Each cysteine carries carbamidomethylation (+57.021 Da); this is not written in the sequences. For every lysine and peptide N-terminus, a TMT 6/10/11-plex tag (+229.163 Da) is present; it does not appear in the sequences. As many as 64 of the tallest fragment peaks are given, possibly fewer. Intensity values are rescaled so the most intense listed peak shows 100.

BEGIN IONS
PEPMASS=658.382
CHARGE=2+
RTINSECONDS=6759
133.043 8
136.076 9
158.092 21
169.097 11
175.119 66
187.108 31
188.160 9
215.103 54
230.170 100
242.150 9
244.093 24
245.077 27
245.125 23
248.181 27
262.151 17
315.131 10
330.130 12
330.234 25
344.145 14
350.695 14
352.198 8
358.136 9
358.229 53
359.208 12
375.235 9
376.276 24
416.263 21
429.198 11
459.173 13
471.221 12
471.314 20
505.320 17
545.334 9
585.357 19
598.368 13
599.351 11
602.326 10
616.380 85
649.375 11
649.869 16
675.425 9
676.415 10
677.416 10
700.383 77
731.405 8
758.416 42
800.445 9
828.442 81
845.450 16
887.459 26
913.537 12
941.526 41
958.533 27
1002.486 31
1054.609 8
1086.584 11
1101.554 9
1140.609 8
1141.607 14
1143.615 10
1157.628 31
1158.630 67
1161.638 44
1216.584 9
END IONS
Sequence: QLNDQLISR
Match probability: 99%
Runners-up: n/a
Modifications: only the fixed ones; Elemental formula: C53[13C]4H99N16[15N]O18; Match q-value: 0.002; Species: Homo sapiens
Explained peaks: 158.092 [y(1)-17]; 175.119 [y(1)]; 230.170 [cleaved tag]; 242.150 [int(QL)]; 244.093 [int(DQ)]; 245.125 [y(2)-17]; 262.151 [y(2)]; 330.234 [a(1)]; 358.136 [int(NDQ)]; 358.229 [b(1)]; 375.235 [y(3)]; 471.221 [int(LNDQ)]; 471.314 [b(2)]; 585.357 [b(3)]; 598.368 [y(5)-18]; 599.351 [y(5)-17]; 616.380 [y(5)]; 649.375 [precursor-18^2+]; 649.869 [precursor-17^2+]; 700.383 [b(4)]; 731.405 [y(6)]; 800.445 [a(5)]; 828.442 [b(5)]; 845.450 [y(7)]; 913.537 [a(6)]; 941.526 [b(6)]; 958.533 [y(8)]; 1054.609 [b(7)]

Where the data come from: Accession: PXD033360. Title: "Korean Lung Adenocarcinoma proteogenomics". Sample source (organism): Homo sapiens. Sample details: material: lung tissue; clinical group: never-smoker lung adenocarcinoma without EGFR or ALK alteration; extract: tryptic peptides, high-pH reversed-phase fraction, global proteome; fraction: 10. Peptides were produced with trypsin as the protease. Acquisition details: instrument Q Exactive, fragmentation HCD.